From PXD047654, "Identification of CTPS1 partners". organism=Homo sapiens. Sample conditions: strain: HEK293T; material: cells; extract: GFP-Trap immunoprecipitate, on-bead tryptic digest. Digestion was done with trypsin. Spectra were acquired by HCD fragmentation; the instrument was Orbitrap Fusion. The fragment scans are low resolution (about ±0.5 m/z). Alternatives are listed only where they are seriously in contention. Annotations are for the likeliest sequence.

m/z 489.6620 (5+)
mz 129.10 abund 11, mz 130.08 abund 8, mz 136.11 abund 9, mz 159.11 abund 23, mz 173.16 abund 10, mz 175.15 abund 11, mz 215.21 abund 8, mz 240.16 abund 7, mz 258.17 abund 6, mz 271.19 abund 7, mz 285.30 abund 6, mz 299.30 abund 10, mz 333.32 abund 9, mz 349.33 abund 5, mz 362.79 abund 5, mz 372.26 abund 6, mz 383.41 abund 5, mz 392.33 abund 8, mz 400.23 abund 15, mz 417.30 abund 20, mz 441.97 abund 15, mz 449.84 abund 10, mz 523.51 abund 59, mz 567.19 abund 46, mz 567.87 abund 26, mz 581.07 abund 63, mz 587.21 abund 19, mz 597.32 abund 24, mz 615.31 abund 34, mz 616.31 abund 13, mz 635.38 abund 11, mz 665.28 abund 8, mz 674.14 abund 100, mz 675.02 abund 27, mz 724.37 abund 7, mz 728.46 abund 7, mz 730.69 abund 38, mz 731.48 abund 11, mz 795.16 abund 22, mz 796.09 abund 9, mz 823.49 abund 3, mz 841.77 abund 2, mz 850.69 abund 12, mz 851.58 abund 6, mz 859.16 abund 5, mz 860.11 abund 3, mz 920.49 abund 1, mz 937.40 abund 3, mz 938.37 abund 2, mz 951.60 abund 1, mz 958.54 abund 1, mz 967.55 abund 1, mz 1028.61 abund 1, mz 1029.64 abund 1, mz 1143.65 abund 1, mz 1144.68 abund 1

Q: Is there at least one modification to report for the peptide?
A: No reportable modification.

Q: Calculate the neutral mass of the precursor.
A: A neutral mass of 2443.274 Da follows from (m/z − 1.00728) × 5.

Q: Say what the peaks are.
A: y1+ +R 175.15, y6++ 392.33, y7++ +V 441.97, y8++ +Y 523.51, y9++ +D 581.07, y10++ +W 674.14, y10+++ 449.84, y11++ +I 730.69, y12++ +E 795.16, y13++ +Q 859.16, b2+ +RN 271.19, b3+ +E 400.23, b5+ +QS 615.31, b6+ +L 728.46, y13-H2O+++ 567.19, b5-H2O+ 597.32, a1+ 129.10, a3+ 372.26, imm Y 136.11, imm W 159.11, b5+ M+1 616.31

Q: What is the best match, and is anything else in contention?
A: RNEQSLQEIWDYVKRPNLR - 99%

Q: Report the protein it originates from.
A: LINE-1 retrotransposable element ORF1 protein (L1RE1, Q9UN81), residues 141 to 159.

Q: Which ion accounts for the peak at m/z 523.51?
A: For m/z 523.51, the assignment is y8++: the last 8 residues (YVKRPNLR), charge 2+.

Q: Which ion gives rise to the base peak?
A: The peak at m/z 674.14 belongs to y10++, i.e. the last 10 residues (WDYVKRPNLR), charge 2+.

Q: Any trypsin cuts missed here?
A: The peptide has 2, after R1 and K14.